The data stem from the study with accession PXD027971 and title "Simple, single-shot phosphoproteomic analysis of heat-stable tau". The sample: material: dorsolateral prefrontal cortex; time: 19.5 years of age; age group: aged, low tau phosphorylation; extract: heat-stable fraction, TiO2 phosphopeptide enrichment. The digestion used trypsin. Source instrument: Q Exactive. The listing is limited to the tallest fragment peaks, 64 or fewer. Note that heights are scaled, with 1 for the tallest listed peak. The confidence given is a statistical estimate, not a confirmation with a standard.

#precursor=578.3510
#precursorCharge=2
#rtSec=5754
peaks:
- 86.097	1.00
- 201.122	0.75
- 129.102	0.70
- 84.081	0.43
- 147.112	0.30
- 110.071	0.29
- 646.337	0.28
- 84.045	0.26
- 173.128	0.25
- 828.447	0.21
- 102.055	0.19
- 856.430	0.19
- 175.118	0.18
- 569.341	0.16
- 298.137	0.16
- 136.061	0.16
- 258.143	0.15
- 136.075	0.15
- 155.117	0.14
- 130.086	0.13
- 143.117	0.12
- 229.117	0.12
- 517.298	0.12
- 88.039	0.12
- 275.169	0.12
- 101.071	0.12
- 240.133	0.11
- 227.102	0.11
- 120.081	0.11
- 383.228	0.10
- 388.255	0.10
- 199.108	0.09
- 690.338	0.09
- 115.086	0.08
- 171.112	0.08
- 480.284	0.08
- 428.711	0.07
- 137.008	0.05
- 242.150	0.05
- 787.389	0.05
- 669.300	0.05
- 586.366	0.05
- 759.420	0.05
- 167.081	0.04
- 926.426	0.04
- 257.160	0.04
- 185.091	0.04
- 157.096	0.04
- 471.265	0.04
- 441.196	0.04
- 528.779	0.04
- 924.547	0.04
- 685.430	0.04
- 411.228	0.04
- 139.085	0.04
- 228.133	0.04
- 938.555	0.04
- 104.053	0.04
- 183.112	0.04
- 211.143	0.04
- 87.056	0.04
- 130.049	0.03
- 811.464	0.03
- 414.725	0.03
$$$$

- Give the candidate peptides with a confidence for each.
  1) SLNRVQLLGR | 0.99

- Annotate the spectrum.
  86.097 imm L/I; 201.122 b2; 84.045 imm Q-NH3; 173.128 a2; 175.118 y1; 569.341 precursor-H2O^2+; 298.137 b3-NH3; 101.071 imm Q; 586.366 y5; 471.265 b4; 924.547 b8; 685.430 y6; 938.555 y8-NH3; 183.112 b2-H2O; 87.056 imm N; 811.464 b7

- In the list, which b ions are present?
  b2, b4, b7 and b8.

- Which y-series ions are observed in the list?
  y1, y5 and y6.

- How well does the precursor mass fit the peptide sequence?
  m/z (calc) = 578.3515; error = -0.8 ppm.